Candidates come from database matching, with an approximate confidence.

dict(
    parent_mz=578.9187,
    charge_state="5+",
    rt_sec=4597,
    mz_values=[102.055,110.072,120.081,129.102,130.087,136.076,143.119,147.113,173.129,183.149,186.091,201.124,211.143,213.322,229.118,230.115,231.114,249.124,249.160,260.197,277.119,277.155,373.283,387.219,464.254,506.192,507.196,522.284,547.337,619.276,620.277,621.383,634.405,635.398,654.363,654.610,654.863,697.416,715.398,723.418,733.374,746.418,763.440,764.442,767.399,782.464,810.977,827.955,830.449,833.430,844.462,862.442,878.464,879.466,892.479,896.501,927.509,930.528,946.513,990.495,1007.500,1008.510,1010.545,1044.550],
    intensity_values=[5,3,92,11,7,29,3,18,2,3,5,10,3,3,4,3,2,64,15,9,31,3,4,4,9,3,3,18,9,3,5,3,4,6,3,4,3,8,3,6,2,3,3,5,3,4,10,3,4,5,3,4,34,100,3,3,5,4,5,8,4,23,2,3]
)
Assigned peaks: immonium E at 102.06, immonium H at 110.07, immonium F at 120.08, y1-H2O at 129.10, y1-NH3 at 130.09, immonium Y at 136.08, y1 at 147.11, a2 at 249.16, b2 at 277.16, y6^2+ at 387.22, y8^2+ at 464.25, y4 at 547.34, y19^3+ at 715.40, y13^2+ at 723.42, y7 at 830.45, y8 at 927.51, y17^2+ at 930.53
Sequence: YLDLELHFGTQKPPKPVPGPEPFRK (strong, 90%)
Molecular formula: C137H208N34O35
Theoretical neutral mass: 2889.5541 Da
Explained intensity: 34%
Backbone bonds with an ion: 9 of 24
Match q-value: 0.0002
Precursor neutral mass: 2889.557 Da
Stretches of unproven order: Y1-L2, D3-L6, H7-F8, G9-K12, P13-V17, P20-E21, P22-R24

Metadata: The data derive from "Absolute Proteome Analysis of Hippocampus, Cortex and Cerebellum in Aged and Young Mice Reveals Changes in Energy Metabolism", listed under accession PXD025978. organism=Mus musculus. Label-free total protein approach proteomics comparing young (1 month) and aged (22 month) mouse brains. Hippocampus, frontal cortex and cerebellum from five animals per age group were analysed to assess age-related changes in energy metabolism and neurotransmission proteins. Recorded for this sample: strain: C57BL/10J; extract: SDS lysate, MED FASP LysC and trypsin digest. Protease used: trypsin. Instrument: Q Exactive HF; fragmentation: HCD.